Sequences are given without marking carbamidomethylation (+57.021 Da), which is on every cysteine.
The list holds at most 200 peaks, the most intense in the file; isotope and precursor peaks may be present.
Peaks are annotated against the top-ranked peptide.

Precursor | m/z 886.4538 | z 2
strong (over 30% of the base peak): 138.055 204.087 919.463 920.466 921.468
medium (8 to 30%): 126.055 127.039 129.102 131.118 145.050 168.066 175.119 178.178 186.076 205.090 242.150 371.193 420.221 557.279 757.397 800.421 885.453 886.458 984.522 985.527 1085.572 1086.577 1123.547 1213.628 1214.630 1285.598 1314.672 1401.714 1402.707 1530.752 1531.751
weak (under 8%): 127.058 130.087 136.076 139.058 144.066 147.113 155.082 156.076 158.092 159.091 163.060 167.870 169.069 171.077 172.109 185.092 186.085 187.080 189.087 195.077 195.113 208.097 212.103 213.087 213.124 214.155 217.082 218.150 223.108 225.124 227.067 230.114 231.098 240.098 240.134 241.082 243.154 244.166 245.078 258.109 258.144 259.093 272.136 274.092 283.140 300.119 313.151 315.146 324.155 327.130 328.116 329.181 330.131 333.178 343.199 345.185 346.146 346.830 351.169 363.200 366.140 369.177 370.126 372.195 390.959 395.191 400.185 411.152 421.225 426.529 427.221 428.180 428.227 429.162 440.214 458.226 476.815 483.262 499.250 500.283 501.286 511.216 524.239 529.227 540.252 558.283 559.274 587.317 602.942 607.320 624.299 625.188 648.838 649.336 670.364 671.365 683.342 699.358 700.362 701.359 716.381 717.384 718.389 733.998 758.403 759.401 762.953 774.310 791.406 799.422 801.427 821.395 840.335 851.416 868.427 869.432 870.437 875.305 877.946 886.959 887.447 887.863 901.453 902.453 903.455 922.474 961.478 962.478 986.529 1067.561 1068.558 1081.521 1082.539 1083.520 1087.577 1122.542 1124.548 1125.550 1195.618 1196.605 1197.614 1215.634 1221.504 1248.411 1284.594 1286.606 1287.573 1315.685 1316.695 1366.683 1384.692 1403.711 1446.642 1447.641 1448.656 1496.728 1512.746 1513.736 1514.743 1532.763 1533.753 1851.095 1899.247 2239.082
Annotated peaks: 1085.572 -> y10, 242.150 -> b2, 984.522 -> y9, 557.279 -> y5, 1530.752 -> y14, 757.397 -> y7, 420.221 -> y4, 1401.714 -> y13, 1531.751 -> y14 iso1, 1213.628 -> y11, 1086.577 -> y10 iso1, 1314.672 -> y12, 1402.707 -> y13 iso1, 1214.630 -> y11 iso1, 175.119 -> y1, 985.527 -> y9 iso1, 371.193 -> b3, 1315.685 -> y12 iso1, 1532.763 -> y14 iso2, 758.403 -> y7 iso1, 225.124 -> b2-NH3, 558.283 -> y5 iso1, 670.364 -> y6, 1087.577 -> y10 iso2, 868.427 -> y8-NH3, 1513.736 -> y14-NH3, 1403.711 -> y13 iso2, 1512.746 -> y14-H2O, 1196.605 -> y11-NH3, 1215.634 -> y11 iso2, 671.365 -> y6 iso1, 986.529 -> y9 iso2, 421.225 -> y4 iso1, 363.200 -> y3, 214.155 -> a2, 877.946 -> precursor-NH3++, 1197.614 -> y11-NH3 iso1, 1067.561 -> y10-H2O, 869.432 -> y8-NH3 iso1, 1384.692 -> y13-NH3, 1068.558 -> y10-H2O iso1, 440.214 -> b4-H2O, 1496.728 -> b14, 243.154 -> b2 iso1, 607.320 -> y11++, 1316.695 -> y12 iso2, 1195.618 -> y11-H2O, 559.274 -> b5, 870.437 -> y8-NH3 iso2, 329.181 -> internal QTV, 648.838 -> y12-H2O++, 821.395 -> y15-NH3++, 343.199 -> a3, 372.195 -> b3 iso1, 759.401 -> y7 iso2, 540.252 -> y5-NH3, 649.336 -> y12-H2O++ iso1, 1514.743 -> y14-NH3 iso1, 458.226 -> b4, 345.185 -> y3-H2O, 158.092 -> y1-NH3
Suggested sequence: LQESTQTVQSLHGSTR
Probability: 99%
Molecular formula: C72H122N24O28; Error: +4.0 ppm; Intensity explained: 31%; Backbone bonds with an ion: 13 of 15; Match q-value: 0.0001; Protein: Serine/threonine-protein kinase MRCK beta (Cdc42bpb, Q7TT50); Location: 461-476; Observed mass: 1770.893 Da; Residues the ladder does not order: L1-Q2, V8-Q9

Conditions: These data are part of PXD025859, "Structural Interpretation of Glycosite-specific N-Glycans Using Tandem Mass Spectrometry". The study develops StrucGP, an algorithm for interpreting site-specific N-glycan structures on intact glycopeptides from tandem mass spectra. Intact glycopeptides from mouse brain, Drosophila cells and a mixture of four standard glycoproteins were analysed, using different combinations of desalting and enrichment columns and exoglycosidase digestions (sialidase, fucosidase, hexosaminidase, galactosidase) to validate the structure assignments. Proteolysis was carried out with trypsin. Instrument used: Orbitrap Fusion Lumos. Fragmentation used: HCD.